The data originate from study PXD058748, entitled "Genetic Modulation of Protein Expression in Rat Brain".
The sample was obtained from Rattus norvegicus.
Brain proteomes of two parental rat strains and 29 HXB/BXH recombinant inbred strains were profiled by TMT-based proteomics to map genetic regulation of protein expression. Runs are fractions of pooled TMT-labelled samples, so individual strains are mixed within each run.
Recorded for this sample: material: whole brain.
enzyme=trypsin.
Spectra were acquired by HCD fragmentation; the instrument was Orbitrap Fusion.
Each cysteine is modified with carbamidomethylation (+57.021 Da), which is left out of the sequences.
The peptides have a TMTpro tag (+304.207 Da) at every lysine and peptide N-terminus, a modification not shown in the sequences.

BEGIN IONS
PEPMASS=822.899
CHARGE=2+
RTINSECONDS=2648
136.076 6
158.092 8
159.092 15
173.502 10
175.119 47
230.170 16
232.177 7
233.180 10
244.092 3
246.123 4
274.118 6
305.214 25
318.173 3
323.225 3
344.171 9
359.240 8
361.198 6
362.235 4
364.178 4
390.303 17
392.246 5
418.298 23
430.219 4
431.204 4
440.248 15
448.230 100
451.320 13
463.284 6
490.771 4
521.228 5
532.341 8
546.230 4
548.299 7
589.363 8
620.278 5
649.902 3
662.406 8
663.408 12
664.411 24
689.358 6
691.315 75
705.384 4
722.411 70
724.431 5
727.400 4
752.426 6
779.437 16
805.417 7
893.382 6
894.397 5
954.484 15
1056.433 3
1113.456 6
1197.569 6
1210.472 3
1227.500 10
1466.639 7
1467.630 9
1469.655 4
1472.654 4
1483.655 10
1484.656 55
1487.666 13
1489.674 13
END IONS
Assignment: LNGYSDAGDSWR - confident, 99%
Chemical formula: C65[13C]7H106N18[15N]2O24
Calculated monoisotopic mass: 1643.7864 Da
Matched intensity: 53%
Bond coverage: 9 of 11
Precursor neutral mass: 1643.783 Da
Order taken from the database: S5-D6, G8-D9
Interpreted peaks: y3 (448.230), y6 (691.315), y1 (175.119), tag ion (305.214), b1 (418.298), a1 (390.303), b6 (954.484), immonium W (159.092), y11 (1227.500), y2-NH3 (344.171), b3 (589.363), y1-NH3 (158.092), b2 (532.341), y2 (361.198), y8 (893.382), immonium Y (136.076), y10 (1113.456), b9 (1197.569), b4 (752.426), internal-SW (274.118), a4 (724.431), y5 (620.278), internal-SW-CO (246.123), y3-NH3 (431.204), y3-H2O (430.219), y4-NH3 (546.230), y11-NH3 (1210.472), y9 (1056.433), internal-DAG (244.092)